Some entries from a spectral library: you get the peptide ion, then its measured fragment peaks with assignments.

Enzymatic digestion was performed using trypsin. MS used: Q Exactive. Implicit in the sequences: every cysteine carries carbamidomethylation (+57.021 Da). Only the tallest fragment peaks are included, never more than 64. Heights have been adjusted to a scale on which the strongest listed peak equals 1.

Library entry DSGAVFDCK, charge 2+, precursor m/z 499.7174
<peaks>
307.144|1.000 "y2"
242.078|0.623 "b3-H2O"
569.239|0.530 "y4"
185.056|0.514 "b2-H2O"
175.072|0.490 "a2"
143.118|0.417 "internal AV-CO"
432.248|0.296
260.088|0.293 "b3"
129.103|0.288 "y1-H2O"
130.050|0.279
422.171|0.263 "y3"
668.310|0.223 "y5"
120.081|0.197 "Imm-F"
147.113|0.185 "y1"
133.043|0.146 "Imm-C(cam)"
331.126|0.140 "b4"
289.134|0.128 "y2-H2O"
203.067|0.125 "b2"
830.460|0.121
286.141|0.118
130.087|0.114 "y1-NH3"
171.113|0.113 "internal AV"
796.367|0.108 "y7"
228.135|0.099 "internal GAV"
290.116|0.098 "y2-NH3"
136.076|0.096
157.061|0.096
187.072|0.083
216.098|0.079 "internal SGA"
115.051|0.075
276.066|0.075 "internal DC"
139.050|0.072
145.061|0.070 "internal SG"
197.057|0.067
423.128|0.065
101.071|0.063
133.061|0.060
545.326|0.055
257.125|0.055
362.171|0.054 "internal VFD"
739.346|0.054 "y6"
263.104|0.052 "internal FD"
219.151|0.051 "internal VF-CO"
248.162|0.050
272.107|0.049
551.226|0.046 "y4-H2O"
313.114|0.044 "b4-H2O"
175.119|0.044
268.130|0.041
187.108|0.040
214.083|0.040
216.134|0.040
303.131|0.037 "a4"
247.144|0.036 "internal VF"
102.056|0.035
280.128|0.033
285.121|0.033 "y4 2+"
414.236|0.032
644.394|0.032
335.193|0.032
110.072|0.030
404.160|0.029 "y3-H2O"
226.082|0.029
159.077|0.029
</peaks>
Certainty: near certain, 99%